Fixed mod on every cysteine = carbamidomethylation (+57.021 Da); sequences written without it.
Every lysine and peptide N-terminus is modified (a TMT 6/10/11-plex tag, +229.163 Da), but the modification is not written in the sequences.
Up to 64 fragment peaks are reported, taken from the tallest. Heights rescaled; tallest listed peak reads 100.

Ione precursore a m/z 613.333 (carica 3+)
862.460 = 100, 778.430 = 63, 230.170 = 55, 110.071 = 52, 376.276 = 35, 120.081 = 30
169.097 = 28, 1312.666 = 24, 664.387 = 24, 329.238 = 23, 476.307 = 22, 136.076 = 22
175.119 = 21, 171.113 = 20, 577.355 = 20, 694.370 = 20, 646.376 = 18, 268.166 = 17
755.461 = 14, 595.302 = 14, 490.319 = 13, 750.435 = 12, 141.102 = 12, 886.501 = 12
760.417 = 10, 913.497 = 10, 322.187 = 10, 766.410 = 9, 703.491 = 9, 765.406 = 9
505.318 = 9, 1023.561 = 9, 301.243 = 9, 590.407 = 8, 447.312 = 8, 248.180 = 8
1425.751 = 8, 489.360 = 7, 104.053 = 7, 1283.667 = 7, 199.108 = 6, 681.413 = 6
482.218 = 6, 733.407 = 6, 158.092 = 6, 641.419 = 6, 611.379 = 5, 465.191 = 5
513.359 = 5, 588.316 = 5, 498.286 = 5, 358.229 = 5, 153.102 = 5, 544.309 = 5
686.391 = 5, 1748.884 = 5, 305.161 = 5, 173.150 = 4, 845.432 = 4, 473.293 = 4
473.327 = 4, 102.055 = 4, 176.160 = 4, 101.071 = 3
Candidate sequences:
1) VFTSNPTPAVLCFR | 99%
Theoretical neutral mass: 1836.9759 Da | Backbone bonds with an ion: 12 of 13 | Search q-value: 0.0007 | Taxon: Homo sapiens | Precursor neutral mass: 1836.977 Da | Residues whose order the peaks leave open: P6-T7
Labelled peaks:
120.08 F immonium
141.10 int. PA-CO
158.09 y1-NH3
169.10 int. PA
171.11 int. AV
175.12 y1
199.11 int. PT
230.17 tag ion
268.17 int. PAV
301.24 a1
305.16 y2-NH3
322.19 y2
329.24 b1
465.19 y3-NH3
476.31 b2
482.22 y3
577.36 b3
595.30 y4
646.38 b4-H2O
664.39 b4
694.37 y5
750.44 a5
760.42 b5-H2O
765.41 y6
778.43 b5
845.43 y7-NH3
862.46 y7

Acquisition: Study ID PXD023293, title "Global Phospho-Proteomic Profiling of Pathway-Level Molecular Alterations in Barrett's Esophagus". Sample: Homo sapiens. Experimental condition: material: esophageal biopsy; multiplexed: Barrett's esophagus, paired adjacent normal and non-Barrett's control biopsies. Digested with trypsin. Mass spectrometer used: Q Exactive HF-X. These are deconvoluted peaks, so an ion of higher charge, the precursor included, can appear at its 1+ m/z.